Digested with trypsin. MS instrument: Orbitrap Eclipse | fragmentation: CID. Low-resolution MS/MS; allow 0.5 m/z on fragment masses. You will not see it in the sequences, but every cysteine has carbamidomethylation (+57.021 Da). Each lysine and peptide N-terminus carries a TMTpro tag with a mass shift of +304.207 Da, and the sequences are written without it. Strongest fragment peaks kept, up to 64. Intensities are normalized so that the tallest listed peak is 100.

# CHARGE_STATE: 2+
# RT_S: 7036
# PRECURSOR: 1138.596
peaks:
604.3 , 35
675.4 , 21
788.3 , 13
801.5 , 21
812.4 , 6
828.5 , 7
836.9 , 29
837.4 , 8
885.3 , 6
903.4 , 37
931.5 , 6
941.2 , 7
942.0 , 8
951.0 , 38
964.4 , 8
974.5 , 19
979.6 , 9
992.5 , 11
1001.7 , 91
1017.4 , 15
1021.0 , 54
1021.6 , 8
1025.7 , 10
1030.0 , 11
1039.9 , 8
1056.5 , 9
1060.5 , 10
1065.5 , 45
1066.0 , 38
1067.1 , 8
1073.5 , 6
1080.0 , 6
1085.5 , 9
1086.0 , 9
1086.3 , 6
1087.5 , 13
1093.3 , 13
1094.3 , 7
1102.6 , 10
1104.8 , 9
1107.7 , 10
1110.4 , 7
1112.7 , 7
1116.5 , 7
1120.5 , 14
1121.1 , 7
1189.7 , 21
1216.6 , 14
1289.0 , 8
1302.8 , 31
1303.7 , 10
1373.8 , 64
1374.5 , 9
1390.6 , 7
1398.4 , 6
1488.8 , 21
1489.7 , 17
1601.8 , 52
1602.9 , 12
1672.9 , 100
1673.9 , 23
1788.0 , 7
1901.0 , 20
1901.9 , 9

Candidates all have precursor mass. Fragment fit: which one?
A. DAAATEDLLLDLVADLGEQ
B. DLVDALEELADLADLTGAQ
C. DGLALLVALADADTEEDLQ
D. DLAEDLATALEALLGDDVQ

The answer is B.

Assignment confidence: 99%
Fragment annotation:
ion	m/z
y6	604.3
y7	675.4
y8	788.3
y9	903.4
b6	931.5
y10	974.5
b7	1060.5
y11	1087.5
b8	1189.7
y12	1216.6
b9	1302.8
b9 isotope	1303.7
b10	1373.8
b11	1488.8
b11 isotope	1489.7
b12	1601.8
b12 isotope	1602.9
b13	1672.9
b13 isotope	1673.9
b14	1788.0
b15	1901.0
b15 isotope	1901.9